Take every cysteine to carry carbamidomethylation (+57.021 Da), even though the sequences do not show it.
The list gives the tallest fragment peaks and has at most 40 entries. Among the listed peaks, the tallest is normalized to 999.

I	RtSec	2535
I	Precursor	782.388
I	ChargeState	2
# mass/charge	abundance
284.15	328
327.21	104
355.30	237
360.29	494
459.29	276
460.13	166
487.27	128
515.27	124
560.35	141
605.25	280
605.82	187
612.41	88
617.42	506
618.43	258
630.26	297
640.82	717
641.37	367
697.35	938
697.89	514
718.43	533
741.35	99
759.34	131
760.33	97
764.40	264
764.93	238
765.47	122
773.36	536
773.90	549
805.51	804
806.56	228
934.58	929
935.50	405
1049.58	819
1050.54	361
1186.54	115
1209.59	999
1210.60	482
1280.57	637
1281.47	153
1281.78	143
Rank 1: GLLACDESTGTVGKR - 99%
Modifications: only the fixed ones; Bonds covered: 11 of 14; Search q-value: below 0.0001; From protein: Fructose-bisphosphate aldolase (AB1Y20_009812, A0AB34K5M0); Location: 60-74; Observed mass: 1562.761 Da; Stretches of unproven order: G1-L2, G13-R15
Marked peaks: y3+ (360.29) | y4+ (459.29) | y5+ (560.35) | y6+ (617.42) | y7+ (718.43) | y8+ (805.51) | y9+ (934.58) | y10+ (1049.58) | y11+ (1209.59) | y11++ (605.25) | y12+ (1280.57) | y12++ (640.82) | y13++ (697.35) | b3+ (284.15) | b4+ (355.30) | b5+ (515.27) | b6+ (630.26) | b7+ (759.34) | b6-H2O+ (612.41) | b7-H2O+ (741.35) | b12-H2O+ (1186.54) | a4+ (327.21) | a5+ (487.27) | p-H2O++ (773.36) | y6+ 13C (618.43) | y8+ 13C (806.56) | y9+ 13C (935.50) | y10+ 13C (1050.54) | y11+ 13C (1210.60) | y12+ 13C (1281.47)

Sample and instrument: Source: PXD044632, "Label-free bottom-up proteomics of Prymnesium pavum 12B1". The sample was obtained from Prymnesium parvum. Recorded for this sample: strain: 12B1; material: lyophilized cell pellet; extract: tryptic peptides (urea/SDS lysate). Peptides were produced with trypsin as the protease. Acquisition details: instrument Orbitrap Fusion, fragmentation CID. Fragment tolerance: 0.5 m/z.